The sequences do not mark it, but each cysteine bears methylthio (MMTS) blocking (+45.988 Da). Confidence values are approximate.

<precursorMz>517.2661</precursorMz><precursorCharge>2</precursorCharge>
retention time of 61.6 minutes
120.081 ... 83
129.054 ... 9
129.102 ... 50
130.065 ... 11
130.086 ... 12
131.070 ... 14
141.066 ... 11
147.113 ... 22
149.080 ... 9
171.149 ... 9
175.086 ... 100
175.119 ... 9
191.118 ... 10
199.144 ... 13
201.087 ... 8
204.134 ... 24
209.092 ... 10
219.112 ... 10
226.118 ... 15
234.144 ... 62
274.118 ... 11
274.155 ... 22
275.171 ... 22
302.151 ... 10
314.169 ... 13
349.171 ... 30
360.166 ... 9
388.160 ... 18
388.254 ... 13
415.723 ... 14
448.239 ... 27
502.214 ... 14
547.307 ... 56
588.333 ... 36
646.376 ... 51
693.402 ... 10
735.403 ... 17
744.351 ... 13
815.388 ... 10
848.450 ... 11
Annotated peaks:
129.10	y1-H2O
130.09	y1-NH3
147.11	y1
234.14	y2
274.16	y5++
314.17	internal VVD
349.17	y3
360.17	a4
388.16	b4
415.72	y7-H2O++
448.24	y4
547.31	y5
646.38	y6
848.45	y7
Top hit: GGAW[Oxidation]VVVDSK
Confidence: 90%
Mods: oxidation on W4 | Chemical formula: C46H72N12O15 | Error: -6.2 ppm | Organism: Marchantia polymorpha | Precursor neutral mass: 1032.518 Da | Stretches of unproven order: G1-A3

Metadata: Organism: Marchantia polymorpha. Digestion was done with trypsin. The spectra come from Orbitrap Exploris 480, and fragmentation was by HCD.